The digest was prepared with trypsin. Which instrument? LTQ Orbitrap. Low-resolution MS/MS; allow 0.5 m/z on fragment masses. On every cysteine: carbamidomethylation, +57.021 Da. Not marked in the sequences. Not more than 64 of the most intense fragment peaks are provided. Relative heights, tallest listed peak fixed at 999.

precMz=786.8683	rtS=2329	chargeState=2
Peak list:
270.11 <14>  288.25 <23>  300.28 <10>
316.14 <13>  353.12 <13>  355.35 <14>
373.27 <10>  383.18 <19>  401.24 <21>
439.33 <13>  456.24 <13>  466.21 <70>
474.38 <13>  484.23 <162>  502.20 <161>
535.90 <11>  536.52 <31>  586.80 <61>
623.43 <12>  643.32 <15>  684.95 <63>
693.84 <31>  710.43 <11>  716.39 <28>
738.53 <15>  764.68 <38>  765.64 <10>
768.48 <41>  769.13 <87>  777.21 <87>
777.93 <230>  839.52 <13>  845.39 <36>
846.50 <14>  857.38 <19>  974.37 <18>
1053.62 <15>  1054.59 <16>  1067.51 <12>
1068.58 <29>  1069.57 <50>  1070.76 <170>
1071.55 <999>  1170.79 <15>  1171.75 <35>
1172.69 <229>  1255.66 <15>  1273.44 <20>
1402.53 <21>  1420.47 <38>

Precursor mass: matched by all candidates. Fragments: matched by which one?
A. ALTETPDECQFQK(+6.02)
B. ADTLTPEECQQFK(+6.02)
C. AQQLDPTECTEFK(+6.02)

Choose B, ADTLTPEECQQFK(+6.02).

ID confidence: 99%
Annotated peaks: 716.39 = y5; 845.39 = y6 +E; 1071.55 = y8 +PE; 536.52 = y8++; 1172.69 = y9 +T; 586.80 = y9++; 693.84 = y11++ +TL; 288.25 = b3 +ADT; 401.24 = b4 +L; 502.20 = b5 +T; 1420.47 = b12; 684.95 = y11-H2O++; 484.23 = b5-H2O; 1402.53 = b12-H2O; 777.93 = precursor-H2O++; 846.50 = y6 M+1